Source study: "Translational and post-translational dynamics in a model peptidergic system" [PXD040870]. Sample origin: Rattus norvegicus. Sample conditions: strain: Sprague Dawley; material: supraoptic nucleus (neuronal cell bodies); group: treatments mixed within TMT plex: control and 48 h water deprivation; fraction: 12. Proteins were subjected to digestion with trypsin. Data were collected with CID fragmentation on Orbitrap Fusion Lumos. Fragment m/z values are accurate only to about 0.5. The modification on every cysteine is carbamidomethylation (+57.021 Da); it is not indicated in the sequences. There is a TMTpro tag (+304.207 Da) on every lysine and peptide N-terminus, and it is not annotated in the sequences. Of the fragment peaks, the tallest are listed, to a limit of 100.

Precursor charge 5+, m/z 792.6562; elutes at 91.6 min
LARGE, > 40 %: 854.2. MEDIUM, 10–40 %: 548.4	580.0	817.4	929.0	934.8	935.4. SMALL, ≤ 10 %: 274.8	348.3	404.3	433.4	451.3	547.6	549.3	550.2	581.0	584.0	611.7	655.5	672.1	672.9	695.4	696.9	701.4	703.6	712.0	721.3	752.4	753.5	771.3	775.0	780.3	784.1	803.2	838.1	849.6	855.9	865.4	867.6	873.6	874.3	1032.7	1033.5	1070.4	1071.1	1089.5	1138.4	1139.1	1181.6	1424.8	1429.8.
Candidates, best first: {"RGDHPWIPKPVQIPATSQPSPPVLGM[+15.9949]PK": 0.90}
Molecular formula: C163[13C]21H295N41[15N]6O46S
Matched intensity: 40%
Backbone bonds with an ion: 5 of 27
Species: Rattus norvegicus
Residues the ladder does not order: R1-Q18, P19-S20, P21-V23, G25-M26, P27-K28
Fragment annotation: {"y2": 548.4, "y2^2+": 274.8, "y8^2+": 580.0, "y10^2+": 672.1, "b18^3+": 873.6, "b20^3+": 934.8, "b23^3+": 1032.7, "b24^3+": 1070.4, "b5-H2O": 849.6, "b20-NH3^3+ or b20-H2O^3+": 929.0, "b26^3+ or a7": 1138.4, "y2 isotope": 549.3}